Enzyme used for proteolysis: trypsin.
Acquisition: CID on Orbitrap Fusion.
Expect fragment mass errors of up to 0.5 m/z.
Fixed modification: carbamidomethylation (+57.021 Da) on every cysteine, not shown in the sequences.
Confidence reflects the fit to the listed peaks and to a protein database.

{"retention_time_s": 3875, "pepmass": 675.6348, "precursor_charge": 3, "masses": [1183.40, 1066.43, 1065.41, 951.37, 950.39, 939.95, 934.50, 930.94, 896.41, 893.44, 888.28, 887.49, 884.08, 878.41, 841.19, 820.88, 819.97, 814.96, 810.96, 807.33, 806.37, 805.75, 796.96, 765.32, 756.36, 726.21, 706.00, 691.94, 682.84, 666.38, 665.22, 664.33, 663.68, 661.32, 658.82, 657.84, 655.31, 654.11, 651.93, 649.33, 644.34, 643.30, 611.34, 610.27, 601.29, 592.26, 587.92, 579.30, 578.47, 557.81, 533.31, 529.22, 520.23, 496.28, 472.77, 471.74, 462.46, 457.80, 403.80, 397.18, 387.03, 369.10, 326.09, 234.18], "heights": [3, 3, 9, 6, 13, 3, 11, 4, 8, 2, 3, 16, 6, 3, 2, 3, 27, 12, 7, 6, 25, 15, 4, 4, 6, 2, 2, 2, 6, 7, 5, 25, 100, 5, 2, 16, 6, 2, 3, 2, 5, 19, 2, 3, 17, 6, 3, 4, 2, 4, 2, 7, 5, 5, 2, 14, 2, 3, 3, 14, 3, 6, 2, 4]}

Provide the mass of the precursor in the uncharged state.
The expression (m/z − 1.00728) × 3 evaluates to 2023.883 Da.

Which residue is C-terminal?
The residue is lysine (K).

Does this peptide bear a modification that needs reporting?
Yep: carbamylation on the N-terminus and oxidation on M6.

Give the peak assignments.
y2 = 234.18, y3 = 397.18, y4 = 496.28, y5 = 643.30, y6 = 806.37, y6++ = 403.80, y7 = 893.44, y8 = 950.39, y9 = 1065.41, y9++ = 533.31, y14++ = 819.97, y15++ = 884.08, y16++ = 934.50, b3 = 387.03, b11++ = 610.27, b12++ = 691.94, b13++ = 765.32, b14++ = 814.96, b15++ = 896.41, b16++ = 939.95, b3-H2O = 369.10, b5-H2O = 579.30, b8-H2O++ = 471.74, b9-H2O++ = 529.22, b11-H2O++ = 601.29, b14-H2O++ = 805.75, b15-H2O++ = 887.49, y5 isotope = 644.34, y6 isotope = 807.33, y8 isotope = 951.37, y9 isotope = 1066.43

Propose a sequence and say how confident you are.
[Carbamyl]-NTQPIM[Oxidation]DTDGSYFVYSK
Probability: 85%
Other candidates: something else (15%)

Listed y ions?
y2, y3, y4, y5, y6, y7, y8, y9, y14, y15 and y16.

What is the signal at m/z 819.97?
The peak at m/z 819.97 is the ion y14++, which here means the last 14 residues (PIMDTDGSYFVYSK), charge 2+.